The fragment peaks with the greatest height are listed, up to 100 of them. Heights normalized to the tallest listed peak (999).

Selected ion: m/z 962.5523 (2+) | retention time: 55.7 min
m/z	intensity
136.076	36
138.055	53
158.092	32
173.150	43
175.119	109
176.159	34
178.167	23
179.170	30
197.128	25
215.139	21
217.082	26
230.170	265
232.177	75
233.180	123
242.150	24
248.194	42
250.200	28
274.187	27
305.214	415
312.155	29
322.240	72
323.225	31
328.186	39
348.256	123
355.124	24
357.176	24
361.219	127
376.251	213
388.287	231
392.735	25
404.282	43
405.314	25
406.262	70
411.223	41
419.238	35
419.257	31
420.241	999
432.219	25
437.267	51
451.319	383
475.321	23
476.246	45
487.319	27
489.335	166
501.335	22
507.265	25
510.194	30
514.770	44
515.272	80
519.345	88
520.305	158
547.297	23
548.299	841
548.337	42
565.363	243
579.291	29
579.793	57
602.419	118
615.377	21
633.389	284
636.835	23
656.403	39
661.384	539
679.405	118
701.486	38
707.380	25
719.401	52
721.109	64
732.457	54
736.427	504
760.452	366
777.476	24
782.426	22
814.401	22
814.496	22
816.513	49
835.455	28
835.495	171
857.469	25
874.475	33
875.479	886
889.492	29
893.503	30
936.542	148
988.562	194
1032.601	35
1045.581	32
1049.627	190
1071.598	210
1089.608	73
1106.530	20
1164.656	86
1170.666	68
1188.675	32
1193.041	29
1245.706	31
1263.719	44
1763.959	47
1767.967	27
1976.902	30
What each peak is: b1+ 420.241, b5+ 875.479, b2+ 548.299, b3+ 661.384, y4+ 736.427, intact tag 305.214, y1+ 451.319, b4+ 760.452, a3+ 633.389, y2+ 565.363, b7-H2O+ 1071.598, b6+ 988.562, y7+ 1049.627, y5+ 835.495, a2+ 520.305, y6+ 936.542, y3+ 679.405, y8+ 1164.656, b7+ 1089.608, b8-H2O+ 1170.666, a4+ 732.457, y4-NH3+ 719.401, y9+ 1263.719, y2-NH3+ 548.337, internal IVD 328.186, y7-NH3+ 1032.601, b8+ 1188.675, b9+ 1245.706, internal LT-H2O 197.128, b5-H2O+ 857.469, internal QI 242.150, internal LT 215.139
Peptide matches:
1. (tmtpro)-DQIVDLTVGNNK(tmtpro) (confident)
PTMs: a TMTpro tag on the N-terminus and a TMTpro tag on K12
Chemical formula: C71[13C]14H144N18[15N]4O27
Calculated mass: 1923.0922 Da
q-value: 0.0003
Protein: Keratin, type I cytoskeletal 9 (KRT9, P35527)
Location: 213-224
Organism: Homo sapiens
Observed mass: 1923.090 Da

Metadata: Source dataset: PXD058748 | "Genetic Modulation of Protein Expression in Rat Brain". The sample was obtained from Rattus norvegicus. Conditions of this sample: material: whole brain. Proteolytic enzyme: trypsin. MS/MS on Orbitrap Fusion, fragmentation by HCD.